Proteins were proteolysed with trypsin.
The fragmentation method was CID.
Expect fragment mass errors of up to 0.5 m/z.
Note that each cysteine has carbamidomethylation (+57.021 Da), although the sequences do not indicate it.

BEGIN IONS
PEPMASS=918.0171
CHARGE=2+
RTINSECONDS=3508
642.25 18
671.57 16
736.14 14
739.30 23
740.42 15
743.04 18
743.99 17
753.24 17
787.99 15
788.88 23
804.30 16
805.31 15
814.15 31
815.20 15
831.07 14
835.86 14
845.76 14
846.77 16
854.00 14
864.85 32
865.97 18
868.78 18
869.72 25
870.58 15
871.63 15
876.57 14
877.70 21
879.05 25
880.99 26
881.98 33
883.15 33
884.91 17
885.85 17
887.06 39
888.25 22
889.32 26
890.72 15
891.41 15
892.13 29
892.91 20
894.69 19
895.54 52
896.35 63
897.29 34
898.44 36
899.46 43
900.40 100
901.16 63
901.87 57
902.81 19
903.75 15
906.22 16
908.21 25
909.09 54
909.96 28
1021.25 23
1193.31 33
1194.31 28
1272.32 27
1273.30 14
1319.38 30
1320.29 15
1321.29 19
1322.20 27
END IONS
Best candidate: KLLSSLGDLSQTQVFAK
How sure: 90%
Alternative assignments: none close
Mods: none
Calculated monoisotopic mass: 1834.0200 Da
Matched intensity: 14%
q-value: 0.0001
Measured neutral mass: 1834.020 Da
Order not fixed by the main ion series: K1-L6, G7-D8, S10-K17
Peak assignments: 642.25 b6, 814.15 b8, 815.20 b8 M+1, 908.21 y8, 909.09 precursor-H2O++, 1021.25 y9, 1193.31 y11, 1194.31 y11 M+1